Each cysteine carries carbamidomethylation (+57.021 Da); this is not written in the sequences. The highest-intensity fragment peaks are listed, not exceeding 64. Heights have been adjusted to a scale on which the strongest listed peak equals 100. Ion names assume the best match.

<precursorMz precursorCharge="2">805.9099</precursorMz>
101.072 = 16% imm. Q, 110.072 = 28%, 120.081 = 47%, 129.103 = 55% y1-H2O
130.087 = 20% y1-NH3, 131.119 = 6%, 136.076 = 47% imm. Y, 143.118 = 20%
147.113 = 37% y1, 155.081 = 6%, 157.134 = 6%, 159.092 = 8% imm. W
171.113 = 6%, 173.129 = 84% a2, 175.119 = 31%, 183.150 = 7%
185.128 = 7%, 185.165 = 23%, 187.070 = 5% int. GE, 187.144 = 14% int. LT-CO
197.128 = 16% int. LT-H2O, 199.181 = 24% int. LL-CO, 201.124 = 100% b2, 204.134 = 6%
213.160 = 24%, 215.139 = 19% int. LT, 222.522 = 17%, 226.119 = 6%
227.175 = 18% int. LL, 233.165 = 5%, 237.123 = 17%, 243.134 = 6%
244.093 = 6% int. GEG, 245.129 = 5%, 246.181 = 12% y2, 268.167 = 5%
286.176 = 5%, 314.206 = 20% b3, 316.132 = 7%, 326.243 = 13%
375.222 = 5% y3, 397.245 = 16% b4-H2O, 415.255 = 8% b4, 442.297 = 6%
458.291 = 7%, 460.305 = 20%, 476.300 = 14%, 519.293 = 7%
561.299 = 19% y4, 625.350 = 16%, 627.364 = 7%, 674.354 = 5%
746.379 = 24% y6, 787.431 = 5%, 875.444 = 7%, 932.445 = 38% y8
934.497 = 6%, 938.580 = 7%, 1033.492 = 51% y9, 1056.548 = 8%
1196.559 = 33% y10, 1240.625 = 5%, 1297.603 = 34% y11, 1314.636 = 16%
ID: SLLTYTGEGQWEVK, high
Modified residues: none; Monoisotopic mass: 1609.7988 Da; Error: +4.0 ppm; Share of listed intensity explained: 62%; Protein: Protein SEC13 homolog (SEC13, P55735); Protein positions: 130-143

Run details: Organism of origin: Homo sapiens. Experimental condition: material: liver tissue; method: LC-MS/MS, Q Exactive HF. Fragmentation by HCD.